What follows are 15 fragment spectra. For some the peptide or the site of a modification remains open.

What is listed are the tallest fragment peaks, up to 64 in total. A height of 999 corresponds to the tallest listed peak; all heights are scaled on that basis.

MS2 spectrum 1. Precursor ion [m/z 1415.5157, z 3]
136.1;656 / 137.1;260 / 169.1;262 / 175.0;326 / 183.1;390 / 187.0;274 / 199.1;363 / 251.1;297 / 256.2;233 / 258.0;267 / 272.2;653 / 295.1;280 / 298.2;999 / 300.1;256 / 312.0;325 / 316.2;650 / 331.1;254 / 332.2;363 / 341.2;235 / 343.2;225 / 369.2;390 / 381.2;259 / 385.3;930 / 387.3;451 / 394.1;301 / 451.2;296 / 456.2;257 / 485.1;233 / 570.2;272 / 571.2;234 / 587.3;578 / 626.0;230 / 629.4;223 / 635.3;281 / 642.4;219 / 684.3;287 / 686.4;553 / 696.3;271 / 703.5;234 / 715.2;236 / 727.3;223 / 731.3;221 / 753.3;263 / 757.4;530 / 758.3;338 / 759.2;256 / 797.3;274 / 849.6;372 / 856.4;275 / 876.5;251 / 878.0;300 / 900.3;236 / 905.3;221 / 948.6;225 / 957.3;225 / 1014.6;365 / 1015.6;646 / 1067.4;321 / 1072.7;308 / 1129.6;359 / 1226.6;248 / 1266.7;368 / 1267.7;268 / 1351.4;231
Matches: not identified

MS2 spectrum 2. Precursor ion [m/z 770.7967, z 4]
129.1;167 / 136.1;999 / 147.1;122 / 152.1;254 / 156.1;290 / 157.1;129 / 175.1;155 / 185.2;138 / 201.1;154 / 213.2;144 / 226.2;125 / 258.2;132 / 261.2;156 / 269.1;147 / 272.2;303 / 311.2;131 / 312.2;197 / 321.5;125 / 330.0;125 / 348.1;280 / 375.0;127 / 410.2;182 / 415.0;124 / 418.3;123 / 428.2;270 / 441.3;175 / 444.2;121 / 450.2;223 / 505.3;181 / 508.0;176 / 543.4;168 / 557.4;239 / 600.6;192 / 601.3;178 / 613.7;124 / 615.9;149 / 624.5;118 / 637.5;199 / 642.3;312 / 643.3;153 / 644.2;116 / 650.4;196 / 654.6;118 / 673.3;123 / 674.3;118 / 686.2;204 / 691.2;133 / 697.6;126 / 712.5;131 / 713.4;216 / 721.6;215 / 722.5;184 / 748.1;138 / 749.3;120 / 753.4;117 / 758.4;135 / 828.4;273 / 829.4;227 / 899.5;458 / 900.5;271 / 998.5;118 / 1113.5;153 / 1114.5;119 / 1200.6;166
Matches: none found

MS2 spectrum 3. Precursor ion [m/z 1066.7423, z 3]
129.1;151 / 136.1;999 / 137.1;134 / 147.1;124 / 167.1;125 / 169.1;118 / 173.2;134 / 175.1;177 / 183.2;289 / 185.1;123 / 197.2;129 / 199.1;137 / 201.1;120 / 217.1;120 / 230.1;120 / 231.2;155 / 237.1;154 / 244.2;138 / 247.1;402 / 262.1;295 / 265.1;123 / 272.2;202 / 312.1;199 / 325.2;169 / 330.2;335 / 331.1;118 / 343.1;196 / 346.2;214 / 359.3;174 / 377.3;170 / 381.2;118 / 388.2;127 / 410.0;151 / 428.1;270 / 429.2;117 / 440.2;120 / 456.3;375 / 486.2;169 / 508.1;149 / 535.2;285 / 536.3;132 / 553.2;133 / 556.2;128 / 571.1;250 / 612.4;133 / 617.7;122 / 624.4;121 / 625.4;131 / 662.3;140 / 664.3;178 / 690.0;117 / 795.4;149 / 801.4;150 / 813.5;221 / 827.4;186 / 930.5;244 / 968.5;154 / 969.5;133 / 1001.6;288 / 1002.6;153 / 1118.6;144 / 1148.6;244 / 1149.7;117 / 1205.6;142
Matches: unidentified

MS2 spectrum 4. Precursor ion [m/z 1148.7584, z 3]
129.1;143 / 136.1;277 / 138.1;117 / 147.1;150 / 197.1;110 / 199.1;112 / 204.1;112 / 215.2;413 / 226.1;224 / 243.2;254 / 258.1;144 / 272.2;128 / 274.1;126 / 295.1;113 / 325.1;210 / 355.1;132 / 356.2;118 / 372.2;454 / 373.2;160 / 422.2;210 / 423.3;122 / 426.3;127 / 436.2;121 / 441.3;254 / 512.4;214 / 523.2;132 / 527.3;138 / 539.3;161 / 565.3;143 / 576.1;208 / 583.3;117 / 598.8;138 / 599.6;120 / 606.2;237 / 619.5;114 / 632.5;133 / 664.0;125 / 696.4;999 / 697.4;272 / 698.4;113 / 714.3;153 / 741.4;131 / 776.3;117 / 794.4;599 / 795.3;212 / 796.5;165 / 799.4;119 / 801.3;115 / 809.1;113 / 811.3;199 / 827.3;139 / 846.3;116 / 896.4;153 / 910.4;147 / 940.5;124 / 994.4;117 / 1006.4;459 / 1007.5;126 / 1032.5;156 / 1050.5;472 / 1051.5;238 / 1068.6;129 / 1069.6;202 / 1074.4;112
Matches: unassigned

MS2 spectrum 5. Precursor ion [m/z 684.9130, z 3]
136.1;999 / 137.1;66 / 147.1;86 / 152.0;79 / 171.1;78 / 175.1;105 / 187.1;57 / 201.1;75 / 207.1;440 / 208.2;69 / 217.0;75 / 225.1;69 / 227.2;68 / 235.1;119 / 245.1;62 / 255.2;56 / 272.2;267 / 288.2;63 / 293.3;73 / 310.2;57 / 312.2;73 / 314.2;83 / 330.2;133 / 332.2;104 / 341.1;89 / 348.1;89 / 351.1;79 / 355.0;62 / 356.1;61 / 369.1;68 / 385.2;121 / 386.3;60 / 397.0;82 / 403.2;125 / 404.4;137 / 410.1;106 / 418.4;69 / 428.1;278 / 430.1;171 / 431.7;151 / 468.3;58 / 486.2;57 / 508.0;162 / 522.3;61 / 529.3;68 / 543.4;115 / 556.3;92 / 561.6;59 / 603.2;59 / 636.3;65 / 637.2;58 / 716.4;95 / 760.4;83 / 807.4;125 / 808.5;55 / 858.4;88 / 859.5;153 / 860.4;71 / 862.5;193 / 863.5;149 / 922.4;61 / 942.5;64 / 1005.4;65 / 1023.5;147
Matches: unidentified

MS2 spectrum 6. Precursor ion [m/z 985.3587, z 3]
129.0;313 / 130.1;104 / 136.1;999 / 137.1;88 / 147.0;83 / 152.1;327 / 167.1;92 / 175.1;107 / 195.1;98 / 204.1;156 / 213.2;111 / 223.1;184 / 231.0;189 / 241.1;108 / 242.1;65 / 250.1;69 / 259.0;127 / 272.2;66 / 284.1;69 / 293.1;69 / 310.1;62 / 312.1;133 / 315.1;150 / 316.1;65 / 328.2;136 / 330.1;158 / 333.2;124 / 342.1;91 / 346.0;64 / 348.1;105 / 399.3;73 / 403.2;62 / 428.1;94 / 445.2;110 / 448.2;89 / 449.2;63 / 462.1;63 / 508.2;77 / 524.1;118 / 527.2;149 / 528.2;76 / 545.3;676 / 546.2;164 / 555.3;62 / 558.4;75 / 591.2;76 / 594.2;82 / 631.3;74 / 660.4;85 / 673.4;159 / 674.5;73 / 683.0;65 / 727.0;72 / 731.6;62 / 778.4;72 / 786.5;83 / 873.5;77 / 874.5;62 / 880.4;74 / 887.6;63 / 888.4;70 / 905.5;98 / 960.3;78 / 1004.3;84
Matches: unassigned

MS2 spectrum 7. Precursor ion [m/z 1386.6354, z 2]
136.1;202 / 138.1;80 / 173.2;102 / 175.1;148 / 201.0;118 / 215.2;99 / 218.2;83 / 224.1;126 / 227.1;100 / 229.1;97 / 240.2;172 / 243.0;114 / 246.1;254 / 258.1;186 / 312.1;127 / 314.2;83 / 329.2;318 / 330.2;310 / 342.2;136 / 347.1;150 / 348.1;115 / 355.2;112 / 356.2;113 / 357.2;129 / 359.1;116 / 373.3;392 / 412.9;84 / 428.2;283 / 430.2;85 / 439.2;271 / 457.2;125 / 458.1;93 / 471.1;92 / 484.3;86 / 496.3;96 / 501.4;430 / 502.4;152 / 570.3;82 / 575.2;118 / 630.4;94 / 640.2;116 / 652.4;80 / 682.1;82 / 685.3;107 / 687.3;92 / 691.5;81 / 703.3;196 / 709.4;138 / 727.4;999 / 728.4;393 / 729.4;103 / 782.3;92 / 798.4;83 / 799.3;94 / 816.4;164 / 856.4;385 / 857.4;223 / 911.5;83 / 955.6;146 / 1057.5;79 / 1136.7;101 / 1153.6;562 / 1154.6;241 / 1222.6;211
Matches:
* NMTVEQLLTGS[+79.9663]PTS[+79.9663]PTVEPEKPTR: 45%
* NMTVEQLLTGSPT[+79.9663]S[+79.9663]PTVEPEKPTR: 30%
* NMTVEQLLT[+79.9663]GSPTS[+79.9663]PTVEPEKPTR: 15%
From protein: (E3-independent) E2 ubiquitin-conjugating enzyme UBE2O (Ube2o, Q6ZPJ3)
Ion assignments under the best match:
136.1;202 <unassigned> / 138.1;80 <unassigned> / 173.2;102 <unassigned> / 175.1;148 <y1> / 201.0;118 <unassigned> / 215.2;99 <unassigned> / 218.2;83 <a2> / 224.1;126 <unassigned> / 227.1;100 <unassigned> / 229.1;97 <b2-NH3> / 240.2;172 <unassigned> / 243.0;114 <unassigned> / 246.1;254 <b2> / 258.1;186 <unassigned> / 312.1;127 <unassigned> / 314.2;83 <unassigned> / 329.2;318 <b3-H2O> / 330.2;310 <unassigned> / 342.2;136 <unassigned> / 347.1;150 <b3> / 348.1;115 <unassigned> / 355.2;112 <y3-H2O> / 356.2;113 <y3-NH3> / 357.2;129 <unassigned> / 359.1;116 <unassigned> / 373.3;392 <y3> / 412.9;84 <unassigned> / 428.2;283 <b4-H2O> / 430.2;85 <unassigned> / 439.2;271 <unassigned> / 457.2;125 <unassigned> / 458.1;93 <unassigned> / 471.1;92 <unassigned> / 484.3;86 <y4-NH3> / 496.3;96 <unassigned> / 501.4;430 <y4> / 502.4;152 <y4+i> / 570.3;82 <unassigned> / 575.2;118 <b5> / 630.4;94 <y5> / 640.2;116 <unassigned> / 652.4;80 <unassigned> / 682.1;82 <unassigned> / 685.3;107 <b6-H2O> / 687.3;92 <unassigned> / 691.5;81 <unassigned> / 703.3;196 <b6> / 709.4;138 <y6-H2O> / 727.4;999 <y6> / 728.4;393 <y6+i> / 729.4;103 <unassigned> / 782.3;92 <unassigned> / 798.4;83 <b7-H2O> / 799.3;94 <b7-NH3> / 816.4;164 <b7> / 856.4;385 <y7> / 857.4;223 <y7+i> / 911.5;83 <b8-H2O> / 955.6;146 <y8> / 1057.5;79 <unassigned> / 1136.7;101 <unassigned> / 1153.6;562 <y10> / 1154.6;241 <y10+i> / 1222.6;211 <y11-H3PO4>

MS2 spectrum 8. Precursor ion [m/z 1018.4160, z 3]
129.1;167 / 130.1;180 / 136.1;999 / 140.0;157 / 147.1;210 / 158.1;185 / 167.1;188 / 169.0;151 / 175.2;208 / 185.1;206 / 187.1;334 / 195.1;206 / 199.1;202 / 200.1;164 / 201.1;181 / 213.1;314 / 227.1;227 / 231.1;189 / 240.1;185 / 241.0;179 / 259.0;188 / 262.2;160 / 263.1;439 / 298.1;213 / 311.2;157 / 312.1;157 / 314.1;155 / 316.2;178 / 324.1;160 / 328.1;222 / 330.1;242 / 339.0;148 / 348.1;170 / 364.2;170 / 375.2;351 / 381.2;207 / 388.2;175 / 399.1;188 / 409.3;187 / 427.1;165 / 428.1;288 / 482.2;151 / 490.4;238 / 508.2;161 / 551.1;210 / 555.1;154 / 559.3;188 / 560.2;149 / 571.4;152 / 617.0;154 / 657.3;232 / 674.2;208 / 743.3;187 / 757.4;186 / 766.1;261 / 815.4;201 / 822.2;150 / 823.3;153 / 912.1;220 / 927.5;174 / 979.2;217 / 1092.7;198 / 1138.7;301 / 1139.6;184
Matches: not identified

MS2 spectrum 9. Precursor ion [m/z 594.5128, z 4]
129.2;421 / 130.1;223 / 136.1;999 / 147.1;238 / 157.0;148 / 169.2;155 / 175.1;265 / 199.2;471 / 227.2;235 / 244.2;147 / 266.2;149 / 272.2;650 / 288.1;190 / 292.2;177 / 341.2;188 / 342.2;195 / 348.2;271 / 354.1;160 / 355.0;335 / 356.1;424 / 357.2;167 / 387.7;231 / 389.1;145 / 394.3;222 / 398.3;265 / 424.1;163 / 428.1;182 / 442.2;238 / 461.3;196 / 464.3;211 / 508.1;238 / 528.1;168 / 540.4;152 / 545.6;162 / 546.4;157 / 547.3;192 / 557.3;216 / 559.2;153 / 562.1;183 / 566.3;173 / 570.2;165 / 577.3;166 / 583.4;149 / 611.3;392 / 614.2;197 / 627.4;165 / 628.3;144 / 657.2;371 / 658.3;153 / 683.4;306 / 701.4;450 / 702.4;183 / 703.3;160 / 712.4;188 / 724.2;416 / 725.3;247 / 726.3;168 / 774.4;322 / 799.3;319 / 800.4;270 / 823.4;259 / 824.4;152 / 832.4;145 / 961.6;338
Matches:
* TDHGAEIVYKS[+79.9663]PVVSGDTS[+79.9663]PR: 80%
* TDHGAEIVY[+79.9663]KSPVVSGDTS[+79.9663]PR: 15%
From protein: Microtubule-associated protein tau (Mapt, P10637)
Ion assignments under the best match:
129.2;421 <unassigned> / 130.1;223 <unassigned> / 136.1;999 <immonium Y> / 147.1;238 <unassigned> / 157.0;148 <unassigned> / 169.2;155 <unassigned> / 175.1;265 <y1> / 199.2;471 <unassigned> / 227.2;235 <unassigned> / 244.2;147 <unassigned> / 266.2;149 <unassigned> / 272.2;650 <y2> / 288.1;190 <unassigned> / 292.2;177 <unassigned> / 341.2;188 <y3-H3PO4> / 342.2;195 <unassigned> / 348.2;271 <unassigned> / 354.1;160 <b3> / 355.0;335 <unassigned> / 356.1;424 <unassigned> / 357.2;167 <unassigned> / 387.7;231 <unassigned> / 389.1;145 <unassigned> / 394.3;222 <unassigned> / 398.3;265 <unassigned> / 424.1;163 <unassigned> / 428.1;182 <unassigned> / 442.2;238 <y4-H3PO4> / 461.3;196 <unassigned> / 464.3;211 <b5-H2O or y12^3> / 508.1;238 <unassigned> / 528.1;168 <unassigned> / 540.4;152 <unassigned> / 545.6;162 <unassigned> / 546.4;157 <unassigned> / 547.3;192 <unassigned> / 557.3;216 <y5-H3PO4> / 559.2;153 <unassigned> / 562.1;183 <unassigned> / 566.3;173 <unassigned> / 570.2;165 <prec-H3PO4^4> / 577.3;166 <unassigned> / 583.4;149 <unassigned> / 611.3;392 <b6> / 614.2;197 <unassigned> / 627.4;165 <unassigned> / 628.3;144 <unassigned> / 657.2;371 <unassigned> / 658.3;153 <unassigned> / 683.4;306 <unassigned> / 701.4;450 <y7-H3PO4> / 702.4;183 <y7-H3PO4+i> / 703.3;160 <unassigned> / 712.4;188 <y6> / 724.2;416 <b7> / 725.3;247 <b7+i> / 726.3;168 <unassigned> / 774.4;322 <unassigned> / 799.3;319 <y7> / 800.4;270 <unassigned> / 823.4;259 <b8> / 824.4;152 <b8+i> / 832.4;145 <b15^2> / 961.6;338 <unassigned>

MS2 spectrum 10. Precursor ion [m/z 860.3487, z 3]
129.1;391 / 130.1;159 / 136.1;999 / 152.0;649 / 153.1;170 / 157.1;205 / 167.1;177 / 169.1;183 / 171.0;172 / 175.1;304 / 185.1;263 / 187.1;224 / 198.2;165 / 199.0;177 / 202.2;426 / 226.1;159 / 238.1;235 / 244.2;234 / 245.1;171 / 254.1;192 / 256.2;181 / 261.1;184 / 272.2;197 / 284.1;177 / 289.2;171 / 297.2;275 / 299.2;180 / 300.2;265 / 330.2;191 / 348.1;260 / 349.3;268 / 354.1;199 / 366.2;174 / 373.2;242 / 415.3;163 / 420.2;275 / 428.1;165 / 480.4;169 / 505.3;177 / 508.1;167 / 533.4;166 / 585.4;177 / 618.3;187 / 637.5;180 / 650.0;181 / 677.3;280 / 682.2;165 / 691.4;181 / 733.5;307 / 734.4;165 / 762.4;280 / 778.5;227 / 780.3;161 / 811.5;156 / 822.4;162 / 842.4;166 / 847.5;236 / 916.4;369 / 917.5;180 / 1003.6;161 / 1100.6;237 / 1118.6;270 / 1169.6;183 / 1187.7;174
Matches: none found

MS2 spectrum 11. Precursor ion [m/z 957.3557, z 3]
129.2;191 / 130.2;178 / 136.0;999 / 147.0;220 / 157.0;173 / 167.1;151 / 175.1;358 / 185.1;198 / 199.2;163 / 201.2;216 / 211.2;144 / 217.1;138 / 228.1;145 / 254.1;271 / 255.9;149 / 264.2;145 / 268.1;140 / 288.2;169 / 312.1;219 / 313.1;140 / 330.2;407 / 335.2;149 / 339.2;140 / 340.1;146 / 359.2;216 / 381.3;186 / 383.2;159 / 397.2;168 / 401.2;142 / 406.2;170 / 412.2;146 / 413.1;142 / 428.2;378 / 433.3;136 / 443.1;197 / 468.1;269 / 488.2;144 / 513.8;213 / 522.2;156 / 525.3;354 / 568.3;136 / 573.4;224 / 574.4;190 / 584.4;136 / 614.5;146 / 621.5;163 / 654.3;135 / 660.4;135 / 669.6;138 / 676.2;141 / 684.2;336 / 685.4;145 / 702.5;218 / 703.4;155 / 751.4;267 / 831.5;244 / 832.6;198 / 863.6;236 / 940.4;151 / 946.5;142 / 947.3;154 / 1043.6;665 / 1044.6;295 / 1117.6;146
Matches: unassigned

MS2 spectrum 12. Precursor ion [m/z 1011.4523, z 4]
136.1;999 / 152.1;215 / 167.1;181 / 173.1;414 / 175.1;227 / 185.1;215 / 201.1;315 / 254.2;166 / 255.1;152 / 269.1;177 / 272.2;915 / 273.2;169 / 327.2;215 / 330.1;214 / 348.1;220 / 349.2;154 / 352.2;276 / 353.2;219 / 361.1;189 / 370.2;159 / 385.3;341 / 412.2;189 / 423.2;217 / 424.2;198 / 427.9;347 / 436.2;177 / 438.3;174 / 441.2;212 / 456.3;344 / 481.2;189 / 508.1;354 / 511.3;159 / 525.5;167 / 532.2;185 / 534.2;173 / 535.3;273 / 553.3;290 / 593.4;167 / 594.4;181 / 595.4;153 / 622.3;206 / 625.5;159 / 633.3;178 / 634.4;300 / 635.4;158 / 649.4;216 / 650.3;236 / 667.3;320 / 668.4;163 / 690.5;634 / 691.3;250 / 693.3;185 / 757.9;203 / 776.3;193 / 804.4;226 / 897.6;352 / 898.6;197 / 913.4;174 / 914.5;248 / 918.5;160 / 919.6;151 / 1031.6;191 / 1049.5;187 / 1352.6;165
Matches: unidentified

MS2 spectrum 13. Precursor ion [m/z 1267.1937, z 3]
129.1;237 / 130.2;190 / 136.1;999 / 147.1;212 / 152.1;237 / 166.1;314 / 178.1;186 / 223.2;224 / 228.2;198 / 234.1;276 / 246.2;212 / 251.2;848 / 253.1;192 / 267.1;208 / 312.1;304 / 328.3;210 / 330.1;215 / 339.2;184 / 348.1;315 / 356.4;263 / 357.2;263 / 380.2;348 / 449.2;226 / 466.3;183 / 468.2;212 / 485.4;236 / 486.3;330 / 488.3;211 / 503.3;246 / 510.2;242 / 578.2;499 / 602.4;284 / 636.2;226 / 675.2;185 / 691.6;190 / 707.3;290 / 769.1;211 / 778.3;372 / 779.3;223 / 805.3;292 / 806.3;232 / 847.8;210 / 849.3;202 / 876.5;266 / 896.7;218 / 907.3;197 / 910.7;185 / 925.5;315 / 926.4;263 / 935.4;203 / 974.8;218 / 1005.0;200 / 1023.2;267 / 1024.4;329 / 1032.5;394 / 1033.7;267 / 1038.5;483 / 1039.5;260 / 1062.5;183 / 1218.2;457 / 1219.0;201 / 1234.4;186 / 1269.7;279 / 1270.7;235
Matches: none found

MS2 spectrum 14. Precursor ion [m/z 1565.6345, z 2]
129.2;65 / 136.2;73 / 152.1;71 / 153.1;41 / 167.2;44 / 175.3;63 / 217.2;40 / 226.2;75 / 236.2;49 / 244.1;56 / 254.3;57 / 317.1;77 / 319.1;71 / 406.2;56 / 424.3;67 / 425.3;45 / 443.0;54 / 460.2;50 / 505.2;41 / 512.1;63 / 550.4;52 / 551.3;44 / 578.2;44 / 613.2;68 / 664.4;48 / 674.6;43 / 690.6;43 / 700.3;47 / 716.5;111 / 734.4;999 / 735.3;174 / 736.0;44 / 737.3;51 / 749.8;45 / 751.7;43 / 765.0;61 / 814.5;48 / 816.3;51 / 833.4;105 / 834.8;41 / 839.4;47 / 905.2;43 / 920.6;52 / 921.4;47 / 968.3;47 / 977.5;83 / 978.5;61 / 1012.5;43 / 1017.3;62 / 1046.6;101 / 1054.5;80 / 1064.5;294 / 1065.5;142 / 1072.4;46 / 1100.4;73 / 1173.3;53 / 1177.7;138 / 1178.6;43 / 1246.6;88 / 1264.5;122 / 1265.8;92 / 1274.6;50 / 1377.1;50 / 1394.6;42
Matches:
* EDKSPSEESTTTT[+79.9663]S[+79.9663]PESISGSVPSSGSSGR: 20%
* EDKSPSEESTTT[+79.9663]TS[+79.9663]PESISGSVPSSGSSGR: 15%
* EDKSPS[+79.9663]EESTTTTS[+79.9663]PESISGSVPSSGSSGR: 10%
* EDKS[+79.9663]PSEESTTTTS[+79.9663]PESISGSVPSSGSSGR: 10%
Ion assignments under the best match:
129.2;65 <unassigned> / 136.2;73 <unassigned> / 152.1;71 <unassigned> / 153.1;41 <unassigned> / 167.2;44 <unassigned> / 175.3;63 <y1> / 217.2;40 <a2> / 226.2;75 <unassigned> / 236.2;49 <unassigned> / 244.1;56 <unassigned> / 254.3;57 <unassigned> / 317.1;77 <unassigned> / 319.1;71 <y3> / 406.2;56 <y4> / 424.3;67 <unassigned> / 425.3;45 <unassigned> / 443.0;54 <unassigned> / 460.2;50 <b4> / 505.2;41 <unassigned> / 512.1;63 <unassigned> / 550.4;52 <y6> / 551.3;44 <unassigned> / 578.2;44 <unassigned> / 613.2;68 <unassigned> / 664.4;48 <unassigned> / 674.6;43 <unassigned> / 690.6;43 <unassigned> / 700.3;47 <unassigned> / 716.5;111 <y8-H2O> / 734.4;999 <y8> / 735.3;174 <y8+i> / 736.0;44 <unassigned> / 737.3;51 <unassigned> / 749.8;45 <unassigned> / 751.7;43 <unassigned> / 765.0;61 <unassigned> / 814.5;48 <unassigned> / 816.3;51 <unassigned> / 833.4;105 <y9> / 834.8;41 <unassigned> / 839.4;47 <unassigned> / 905.2;43 <unassigned> / 920.6;52 <y10> / 921.4;47 <unassigned> / 968.3;47 <unassigned> / 977.5;83 <y11> / 978.5;61 <y11+i> / 1012.5;43 <unassigned> / 1017.3;62 <unassigned> / 1046.6;101 <y12-H2O> / 1054.5;80 <unassigned> / 1064.5;294 <y12> / 1065.5;142 <y12+i> / 1072.4;46 <b10-H2O> / 1100.4;73 <unassigned> / 1173.3;53 <unassigned> / 1177.7;138 <y13> / 1178.6;43 <y13+i> / 1246.6;88 <y14-H2O> / 1264.5;122 <y14 or a12> / 1265.8;92 <unassigned> / 1274.6;50 <b12-H2O> / 1377.1;50 <unassigned> / 1394.6;42 <y28-H3PO4^2>

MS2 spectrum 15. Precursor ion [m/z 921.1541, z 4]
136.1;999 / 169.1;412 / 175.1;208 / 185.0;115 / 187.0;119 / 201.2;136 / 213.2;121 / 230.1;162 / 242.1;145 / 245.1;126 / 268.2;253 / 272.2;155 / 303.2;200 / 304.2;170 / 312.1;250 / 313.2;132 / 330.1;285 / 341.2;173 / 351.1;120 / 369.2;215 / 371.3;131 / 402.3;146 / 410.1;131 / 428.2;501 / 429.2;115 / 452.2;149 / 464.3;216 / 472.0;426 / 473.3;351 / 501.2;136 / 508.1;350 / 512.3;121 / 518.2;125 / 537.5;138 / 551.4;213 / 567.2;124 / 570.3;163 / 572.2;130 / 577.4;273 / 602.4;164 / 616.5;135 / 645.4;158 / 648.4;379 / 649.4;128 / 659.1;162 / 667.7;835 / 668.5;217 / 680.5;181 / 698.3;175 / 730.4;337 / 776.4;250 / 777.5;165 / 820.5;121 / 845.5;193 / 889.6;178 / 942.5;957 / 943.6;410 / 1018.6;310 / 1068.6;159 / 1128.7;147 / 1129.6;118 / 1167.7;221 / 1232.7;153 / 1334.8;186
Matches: unassigned

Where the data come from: The biological material was derived from Mus musculus. Source instrument: Orbitrap Fusion Lumos. Fragment tolerance: 0.5 m/z.